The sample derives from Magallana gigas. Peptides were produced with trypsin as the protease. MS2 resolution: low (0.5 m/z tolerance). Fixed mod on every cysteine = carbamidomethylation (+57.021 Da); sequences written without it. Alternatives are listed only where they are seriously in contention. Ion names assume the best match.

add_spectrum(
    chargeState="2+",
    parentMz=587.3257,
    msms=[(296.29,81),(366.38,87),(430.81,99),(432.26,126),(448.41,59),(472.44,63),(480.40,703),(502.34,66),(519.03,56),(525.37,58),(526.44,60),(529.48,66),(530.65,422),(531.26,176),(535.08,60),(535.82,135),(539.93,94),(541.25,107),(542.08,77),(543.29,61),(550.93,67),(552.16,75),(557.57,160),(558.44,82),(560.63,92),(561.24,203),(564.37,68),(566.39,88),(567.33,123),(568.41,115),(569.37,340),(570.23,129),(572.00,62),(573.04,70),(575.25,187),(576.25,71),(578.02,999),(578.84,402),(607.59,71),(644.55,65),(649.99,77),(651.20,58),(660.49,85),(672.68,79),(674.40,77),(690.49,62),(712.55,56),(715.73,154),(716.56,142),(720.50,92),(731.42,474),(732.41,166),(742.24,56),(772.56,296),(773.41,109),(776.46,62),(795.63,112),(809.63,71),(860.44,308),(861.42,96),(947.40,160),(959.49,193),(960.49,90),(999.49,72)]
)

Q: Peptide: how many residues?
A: 10 residues in total.

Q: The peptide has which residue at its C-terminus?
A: Arginine [R].

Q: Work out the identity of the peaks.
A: p-H2O++ = 578.02, y8++ = 480.40, y6 = 731.42, y9++ = 530.65, y7 = 860.44, y4 = 561.24, y8 = 959.49, y6 isotope = 732.41, y3 = 432.26, y7++ = 430.81, y7 isotope = 861.42, y8 isotope = 960.49, y6++ = 366.38, b3-H2O = 296.29, y5 = 674.40, b9 = 999.49

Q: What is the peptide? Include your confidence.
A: LTVEGLEKER
P(correct): 99%

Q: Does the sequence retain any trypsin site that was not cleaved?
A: 1, C-terminal to K8.

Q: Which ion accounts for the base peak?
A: m/z 578.02, ion p-H2O++, the whole peptide after loss of water.